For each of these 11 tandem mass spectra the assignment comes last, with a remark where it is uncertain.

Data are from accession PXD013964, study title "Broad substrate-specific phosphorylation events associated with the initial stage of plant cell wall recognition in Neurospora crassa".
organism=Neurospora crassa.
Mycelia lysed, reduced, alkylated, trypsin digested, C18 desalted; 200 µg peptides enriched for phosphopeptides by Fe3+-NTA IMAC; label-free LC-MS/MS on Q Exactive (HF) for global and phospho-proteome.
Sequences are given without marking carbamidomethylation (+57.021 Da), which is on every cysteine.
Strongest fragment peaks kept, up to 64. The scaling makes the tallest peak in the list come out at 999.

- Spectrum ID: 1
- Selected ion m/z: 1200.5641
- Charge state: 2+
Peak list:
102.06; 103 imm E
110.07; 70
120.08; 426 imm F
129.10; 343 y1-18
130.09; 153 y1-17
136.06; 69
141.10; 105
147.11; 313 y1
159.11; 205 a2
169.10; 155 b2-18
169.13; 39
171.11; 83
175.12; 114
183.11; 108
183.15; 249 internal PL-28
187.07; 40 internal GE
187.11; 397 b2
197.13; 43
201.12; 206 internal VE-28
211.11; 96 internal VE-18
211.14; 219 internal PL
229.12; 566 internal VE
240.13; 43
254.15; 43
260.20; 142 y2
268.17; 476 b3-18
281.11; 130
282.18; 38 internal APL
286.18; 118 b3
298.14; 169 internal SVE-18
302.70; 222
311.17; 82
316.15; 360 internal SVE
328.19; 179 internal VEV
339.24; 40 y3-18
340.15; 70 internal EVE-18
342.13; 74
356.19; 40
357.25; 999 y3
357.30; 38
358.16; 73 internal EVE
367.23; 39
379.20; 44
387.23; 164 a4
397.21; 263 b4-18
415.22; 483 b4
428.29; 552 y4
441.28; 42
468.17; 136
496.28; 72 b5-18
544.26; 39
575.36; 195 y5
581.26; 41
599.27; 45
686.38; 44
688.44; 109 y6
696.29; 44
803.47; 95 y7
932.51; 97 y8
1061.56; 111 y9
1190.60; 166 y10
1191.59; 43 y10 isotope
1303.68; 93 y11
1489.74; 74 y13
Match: VSVEVES(ph)TGEIEEEDLFAPLK (0.75); else VSVEVEST(ph)GEIEEEDLFAPLK (0.20)
Same sequence; the site is what is uncertain.

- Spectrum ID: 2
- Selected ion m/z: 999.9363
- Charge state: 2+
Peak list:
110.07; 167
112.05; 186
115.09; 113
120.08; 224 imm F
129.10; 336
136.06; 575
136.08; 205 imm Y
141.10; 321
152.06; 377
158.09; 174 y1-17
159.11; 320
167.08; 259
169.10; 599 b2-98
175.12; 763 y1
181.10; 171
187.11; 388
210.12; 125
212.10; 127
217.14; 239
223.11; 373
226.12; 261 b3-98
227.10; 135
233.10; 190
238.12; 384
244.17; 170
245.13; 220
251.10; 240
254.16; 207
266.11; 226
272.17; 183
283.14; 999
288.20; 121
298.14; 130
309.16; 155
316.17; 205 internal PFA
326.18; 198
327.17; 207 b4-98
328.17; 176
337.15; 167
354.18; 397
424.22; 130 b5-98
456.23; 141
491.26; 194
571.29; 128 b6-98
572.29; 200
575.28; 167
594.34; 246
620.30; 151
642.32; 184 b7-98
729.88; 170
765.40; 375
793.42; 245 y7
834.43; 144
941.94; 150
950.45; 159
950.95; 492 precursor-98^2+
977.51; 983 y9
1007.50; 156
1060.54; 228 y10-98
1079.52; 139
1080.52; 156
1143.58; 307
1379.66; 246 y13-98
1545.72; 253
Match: S(ph)VGTPFATT(ph)PSPTYSVAR (0.60); else SVGT(ph)PFATT(ph)PSPTYSVAR (0.30)
Same sequence; the site is what is uncertain.

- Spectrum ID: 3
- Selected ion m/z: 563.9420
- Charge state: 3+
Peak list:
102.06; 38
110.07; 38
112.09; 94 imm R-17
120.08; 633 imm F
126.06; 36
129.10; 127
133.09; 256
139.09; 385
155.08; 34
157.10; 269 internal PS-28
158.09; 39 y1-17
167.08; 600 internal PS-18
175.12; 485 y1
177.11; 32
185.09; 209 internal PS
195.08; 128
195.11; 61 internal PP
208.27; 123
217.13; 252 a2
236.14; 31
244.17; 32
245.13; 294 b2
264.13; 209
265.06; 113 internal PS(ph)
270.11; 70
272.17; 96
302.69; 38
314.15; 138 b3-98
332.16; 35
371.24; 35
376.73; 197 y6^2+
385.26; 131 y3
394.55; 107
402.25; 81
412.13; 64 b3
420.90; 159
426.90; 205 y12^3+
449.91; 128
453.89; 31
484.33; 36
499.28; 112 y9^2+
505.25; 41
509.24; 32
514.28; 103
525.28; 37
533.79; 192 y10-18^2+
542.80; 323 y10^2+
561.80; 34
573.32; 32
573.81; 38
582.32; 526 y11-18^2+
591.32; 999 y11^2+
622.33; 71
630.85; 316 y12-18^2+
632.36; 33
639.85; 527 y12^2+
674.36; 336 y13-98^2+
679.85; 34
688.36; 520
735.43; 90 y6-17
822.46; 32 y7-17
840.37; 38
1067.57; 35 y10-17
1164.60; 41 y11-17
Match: FPS(ph)PPSSASPNRPLR (0.99)

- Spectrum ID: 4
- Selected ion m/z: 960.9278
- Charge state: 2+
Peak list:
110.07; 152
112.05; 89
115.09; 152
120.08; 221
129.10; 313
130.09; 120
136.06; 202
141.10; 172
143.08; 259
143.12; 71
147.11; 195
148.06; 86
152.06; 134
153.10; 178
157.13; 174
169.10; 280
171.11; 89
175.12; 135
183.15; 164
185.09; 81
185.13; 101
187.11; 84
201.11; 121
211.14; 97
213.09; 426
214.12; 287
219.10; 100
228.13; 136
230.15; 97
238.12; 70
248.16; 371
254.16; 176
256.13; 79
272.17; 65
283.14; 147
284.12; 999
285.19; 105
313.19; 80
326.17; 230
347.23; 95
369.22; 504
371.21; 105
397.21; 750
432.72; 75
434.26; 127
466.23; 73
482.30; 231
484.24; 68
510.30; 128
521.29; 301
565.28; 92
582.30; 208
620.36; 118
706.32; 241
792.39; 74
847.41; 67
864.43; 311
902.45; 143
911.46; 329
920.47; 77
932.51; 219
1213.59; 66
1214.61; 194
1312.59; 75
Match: no peptide assigned

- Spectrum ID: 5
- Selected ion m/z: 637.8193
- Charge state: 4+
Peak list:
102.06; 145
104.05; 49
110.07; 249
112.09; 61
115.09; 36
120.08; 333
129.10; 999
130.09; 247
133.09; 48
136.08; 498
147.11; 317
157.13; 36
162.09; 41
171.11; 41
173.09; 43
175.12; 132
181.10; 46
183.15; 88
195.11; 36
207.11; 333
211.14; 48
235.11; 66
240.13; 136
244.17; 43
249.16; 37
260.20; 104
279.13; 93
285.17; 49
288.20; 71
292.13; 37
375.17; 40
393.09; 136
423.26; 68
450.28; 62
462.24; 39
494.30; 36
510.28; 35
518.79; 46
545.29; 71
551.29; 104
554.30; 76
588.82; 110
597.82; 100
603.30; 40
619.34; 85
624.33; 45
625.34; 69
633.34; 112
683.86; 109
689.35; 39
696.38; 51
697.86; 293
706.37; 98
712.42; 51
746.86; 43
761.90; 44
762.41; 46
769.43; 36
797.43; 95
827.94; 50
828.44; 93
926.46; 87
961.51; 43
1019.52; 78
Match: unknown

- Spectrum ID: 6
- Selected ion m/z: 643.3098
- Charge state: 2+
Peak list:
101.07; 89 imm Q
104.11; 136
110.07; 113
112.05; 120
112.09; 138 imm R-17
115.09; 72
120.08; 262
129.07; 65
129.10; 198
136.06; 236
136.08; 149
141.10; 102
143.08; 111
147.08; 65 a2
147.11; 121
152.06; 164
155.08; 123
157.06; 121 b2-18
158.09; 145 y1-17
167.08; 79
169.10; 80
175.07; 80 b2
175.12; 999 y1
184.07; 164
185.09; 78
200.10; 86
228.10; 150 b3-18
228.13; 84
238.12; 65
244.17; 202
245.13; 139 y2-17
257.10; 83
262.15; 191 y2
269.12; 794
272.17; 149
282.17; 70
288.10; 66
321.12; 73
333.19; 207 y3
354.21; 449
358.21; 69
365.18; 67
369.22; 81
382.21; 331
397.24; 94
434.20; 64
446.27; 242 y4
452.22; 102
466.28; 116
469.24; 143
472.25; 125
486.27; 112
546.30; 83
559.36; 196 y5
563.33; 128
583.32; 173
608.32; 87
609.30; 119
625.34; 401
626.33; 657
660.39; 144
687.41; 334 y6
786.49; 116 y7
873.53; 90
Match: SSAS(ph)SVQILASR (0.60); else SSASS(ph)VQILASR (0.20); else SS(ph)ASSVQILASR (0.10); else S(ph)SASSVQILASR (0.10)
Same sequence; the site is what is uncertain.

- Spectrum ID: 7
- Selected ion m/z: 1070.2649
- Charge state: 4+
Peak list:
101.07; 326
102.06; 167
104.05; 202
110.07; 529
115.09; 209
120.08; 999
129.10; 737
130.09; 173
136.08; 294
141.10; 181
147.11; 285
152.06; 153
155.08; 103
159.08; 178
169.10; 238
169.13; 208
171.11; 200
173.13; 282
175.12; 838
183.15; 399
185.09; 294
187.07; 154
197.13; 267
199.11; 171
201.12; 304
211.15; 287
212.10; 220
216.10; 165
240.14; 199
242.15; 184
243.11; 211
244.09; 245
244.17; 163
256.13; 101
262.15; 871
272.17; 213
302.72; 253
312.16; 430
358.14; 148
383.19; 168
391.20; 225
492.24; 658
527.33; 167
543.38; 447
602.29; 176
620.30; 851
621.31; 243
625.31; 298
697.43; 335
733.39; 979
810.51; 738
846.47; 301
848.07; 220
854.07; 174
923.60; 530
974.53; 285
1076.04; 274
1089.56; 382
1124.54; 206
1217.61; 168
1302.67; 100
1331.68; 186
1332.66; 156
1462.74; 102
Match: not identified

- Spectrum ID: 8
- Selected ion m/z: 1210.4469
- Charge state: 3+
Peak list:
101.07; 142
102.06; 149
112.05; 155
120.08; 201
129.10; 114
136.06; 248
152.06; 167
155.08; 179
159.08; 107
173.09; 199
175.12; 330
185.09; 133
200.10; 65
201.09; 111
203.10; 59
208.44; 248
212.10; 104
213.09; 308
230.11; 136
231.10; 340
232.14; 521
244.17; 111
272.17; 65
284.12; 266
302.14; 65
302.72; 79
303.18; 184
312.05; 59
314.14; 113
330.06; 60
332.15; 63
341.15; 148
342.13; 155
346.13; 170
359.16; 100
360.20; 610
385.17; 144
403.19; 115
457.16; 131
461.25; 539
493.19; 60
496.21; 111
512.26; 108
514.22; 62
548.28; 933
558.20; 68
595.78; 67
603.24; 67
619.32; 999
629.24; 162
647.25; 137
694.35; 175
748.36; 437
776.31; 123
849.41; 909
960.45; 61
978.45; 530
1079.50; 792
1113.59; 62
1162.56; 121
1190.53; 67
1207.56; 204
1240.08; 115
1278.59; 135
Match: no reliable match

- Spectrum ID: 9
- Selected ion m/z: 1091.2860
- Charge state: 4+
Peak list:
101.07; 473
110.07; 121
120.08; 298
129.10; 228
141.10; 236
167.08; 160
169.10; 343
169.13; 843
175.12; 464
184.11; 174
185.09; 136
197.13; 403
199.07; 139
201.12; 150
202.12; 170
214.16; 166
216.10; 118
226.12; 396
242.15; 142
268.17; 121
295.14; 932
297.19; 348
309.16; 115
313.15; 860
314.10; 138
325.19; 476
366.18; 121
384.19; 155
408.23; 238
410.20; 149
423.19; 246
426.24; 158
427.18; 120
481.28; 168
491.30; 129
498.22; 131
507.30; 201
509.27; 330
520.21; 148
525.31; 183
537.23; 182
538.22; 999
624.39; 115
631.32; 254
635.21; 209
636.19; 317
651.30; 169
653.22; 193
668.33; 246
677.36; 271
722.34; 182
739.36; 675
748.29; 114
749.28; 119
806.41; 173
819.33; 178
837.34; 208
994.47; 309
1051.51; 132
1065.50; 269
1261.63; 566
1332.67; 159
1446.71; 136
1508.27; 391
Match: not identified

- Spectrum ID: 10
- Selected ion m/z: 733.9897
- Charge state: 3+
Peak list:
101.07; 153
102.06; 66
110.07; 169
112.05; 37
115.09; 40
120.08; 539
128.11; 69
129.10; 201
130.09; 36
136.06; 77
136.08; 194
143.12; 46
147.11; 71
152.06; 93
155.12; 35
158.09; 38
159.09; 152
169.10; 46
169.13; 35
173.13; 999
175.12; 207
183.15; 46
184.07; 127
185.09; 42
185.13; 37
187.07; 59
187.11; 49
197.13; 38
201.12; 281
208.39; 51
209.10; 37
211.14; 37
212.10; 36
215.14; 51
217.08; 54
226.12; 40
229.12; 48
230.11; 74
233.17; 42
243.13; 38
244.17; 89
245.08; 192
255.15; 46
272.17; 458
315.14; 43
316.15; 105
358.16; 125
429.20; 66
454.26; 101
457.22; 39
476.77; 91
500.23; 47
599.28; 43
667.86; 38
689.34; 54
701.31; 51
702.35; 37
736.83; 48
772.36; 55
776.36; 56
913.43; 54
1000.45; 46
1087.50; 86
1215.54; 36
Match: unidentified

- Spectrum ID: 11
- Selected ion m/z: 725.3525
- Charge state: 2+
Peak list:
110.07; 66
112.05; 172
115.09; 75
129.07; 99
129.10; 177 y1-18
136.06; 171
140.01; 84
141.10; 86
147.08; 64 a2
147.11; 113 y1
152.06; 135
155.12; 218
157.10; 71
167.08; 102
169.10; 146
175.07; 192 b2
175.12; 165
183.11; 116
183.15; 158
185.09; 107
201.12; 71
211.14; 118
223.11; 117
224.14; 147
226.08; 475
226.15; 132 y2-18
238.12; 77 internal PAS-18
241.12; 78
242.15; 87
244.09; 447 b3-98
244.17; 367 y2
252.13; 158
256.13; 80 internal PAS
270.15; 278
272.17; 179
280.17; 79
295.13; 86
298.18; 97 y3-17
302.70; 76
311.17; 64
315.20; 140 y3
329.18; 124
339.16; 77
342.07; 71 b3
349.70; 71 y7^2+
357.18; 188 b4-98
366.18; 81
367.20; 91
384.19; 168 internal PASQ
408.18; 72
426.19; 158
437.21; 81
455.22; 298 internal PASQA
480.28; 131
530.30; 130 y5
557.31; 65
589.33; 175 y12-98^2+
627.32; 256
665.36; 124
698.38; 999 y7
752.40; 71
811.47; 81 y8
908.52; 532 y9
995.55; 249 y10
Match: SSS(ph)ISPLPASQAPK (0.90)